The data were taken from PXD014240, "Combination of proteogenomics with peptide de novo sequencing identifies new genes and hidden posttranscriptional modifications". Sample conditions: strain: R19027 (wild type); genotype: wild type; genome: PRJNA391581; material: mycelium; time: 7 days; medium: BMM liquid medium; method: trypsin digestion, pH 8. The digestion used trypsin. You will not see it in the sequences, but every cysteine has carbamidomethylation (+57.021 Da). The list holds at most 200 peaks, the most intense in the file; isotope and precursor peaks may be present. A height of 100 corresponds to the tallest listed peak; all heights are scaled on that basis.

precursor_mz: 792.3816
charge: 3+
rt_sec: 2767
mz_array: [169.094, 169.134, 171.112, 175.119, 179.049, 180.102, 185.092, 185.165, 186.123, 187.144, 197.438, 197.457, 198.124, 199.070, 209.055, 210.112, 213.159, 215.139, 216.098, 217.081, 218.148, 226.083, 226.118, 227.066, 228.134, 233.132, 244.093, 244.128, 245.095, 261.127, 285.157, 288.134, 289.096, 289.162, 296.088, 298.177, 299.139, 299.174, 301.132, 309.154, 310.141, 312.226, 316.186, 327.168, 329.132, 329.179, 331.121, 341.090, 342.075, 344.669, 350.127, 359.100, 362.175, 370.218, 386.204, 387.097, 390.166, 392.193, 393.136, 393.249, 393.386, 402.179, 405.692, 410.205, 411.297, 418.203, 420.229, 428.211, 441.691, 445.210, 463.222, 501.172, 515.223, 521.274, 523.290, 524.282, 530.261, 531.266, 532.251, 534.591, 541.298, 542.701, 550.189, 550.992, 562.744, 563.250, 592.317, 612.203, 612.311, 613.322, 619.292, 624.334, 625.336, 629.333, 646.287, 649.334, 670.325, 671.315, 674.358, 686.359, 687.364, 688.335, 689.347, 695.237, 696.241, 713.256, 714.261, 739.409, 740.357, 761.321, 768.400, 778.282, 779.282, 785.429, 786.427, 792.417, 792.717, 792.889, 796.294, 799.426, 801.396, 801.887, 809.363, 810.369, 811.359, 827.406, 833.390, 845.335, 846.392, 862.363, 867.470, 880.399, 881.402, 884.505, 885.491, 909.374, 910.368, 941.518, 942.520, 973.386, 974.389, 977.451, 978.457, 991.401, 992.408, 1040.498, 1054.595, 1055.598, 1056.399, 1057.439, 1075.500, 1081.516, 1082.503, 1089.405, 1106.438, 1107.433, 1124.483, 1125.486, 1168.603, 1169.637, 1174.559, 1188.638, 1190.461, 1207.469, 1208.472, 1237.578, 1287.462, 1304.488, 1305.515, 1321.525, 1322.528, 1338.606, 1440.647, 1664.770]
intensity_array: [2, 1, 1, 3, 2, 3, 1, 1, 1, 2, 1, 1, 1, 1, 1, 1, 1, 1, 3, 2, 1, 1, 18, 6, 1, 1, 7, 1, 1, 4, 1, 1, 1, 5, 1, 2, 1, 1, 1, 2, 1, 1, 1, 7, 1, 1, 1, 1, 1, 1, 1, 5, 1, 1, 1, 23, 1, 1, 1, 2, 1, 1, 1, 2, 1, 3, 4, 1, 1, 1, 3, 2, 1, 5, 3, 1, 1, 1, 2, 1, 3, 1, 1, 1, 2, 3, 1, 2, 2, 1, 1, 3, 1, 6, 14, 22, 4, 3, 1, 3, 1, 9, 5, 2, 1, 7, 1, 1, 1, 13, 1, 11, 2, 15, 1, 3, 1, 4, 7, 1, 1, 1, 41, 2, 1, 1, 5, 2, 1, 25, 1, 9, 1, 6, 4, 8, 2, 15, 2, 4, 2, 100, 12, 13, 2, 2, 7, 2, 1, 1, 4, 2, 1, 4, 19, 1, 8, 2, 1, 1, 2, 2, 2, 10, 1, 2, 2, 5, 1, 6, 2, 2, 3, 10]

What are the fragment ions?
175.119 [y1 +R], 289.162 [y2 +N], 418.203 [y3 +E], 532.251 [y4 +N], 646.287 [y5 +N], 761.321 [y6 +D], 862.363 [y7 +T], 991.401 [y8 +E], 1106.438 [y9 +D], 1207.469 [y10 +T], 1321.525 [y11 +N], 530.261 [b4], 629.333 [b5 +V], 686.359 [b6 +G], 785.429 [b7 +V], 884.505 [b8 +V], 941.518 [b9 +G], 1054.595 [b10 +L], 515.223 [y4-17], 845.335 [y7-17], 973.386 [y8-18], 1089.405 [y9-17], 1190.461 [y10-17], 1304.488 [y11-17], 612.311 [b5-17], 768.400 [b7-17], 867.470 [b8-17], 285.157 [int GLN], 329.179 [int LNT], 331.121 [int NTD], 386.204 [int GLNT], 402.179 [int TWN], 531.266 [b4+i], 687.364 [b6+i], 786.427 [b7+i], 942.520 [b9+i], 974.389 [y8-18+i], 992.408 [y8+i], 1055.598 [b10+i], 1107.433 [y9+i], 1208.472 [y10+i], 1322.528 [y11+i]

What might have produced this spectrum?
{"KTWNVGVVGLNTDETDNNENR": 0.99}

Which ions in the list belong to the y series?
y1, y2, y3, y4, y5, y6, y7, y8, y9, y10 and y11.

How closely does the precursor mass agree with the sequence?
Since the calculated m/z is 792.3789, the error works out to +3.4 ppm.

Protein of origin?
ATP-dependent DNA helicase II subunit 2 (SMACR_00164, A0A8S8ZHS4), residues 49 to 69.

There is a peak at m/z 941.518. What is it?
Ion b9 is the peak at m/z 941.518: the first 9 residues (KTWNVGVVG), charge 1+.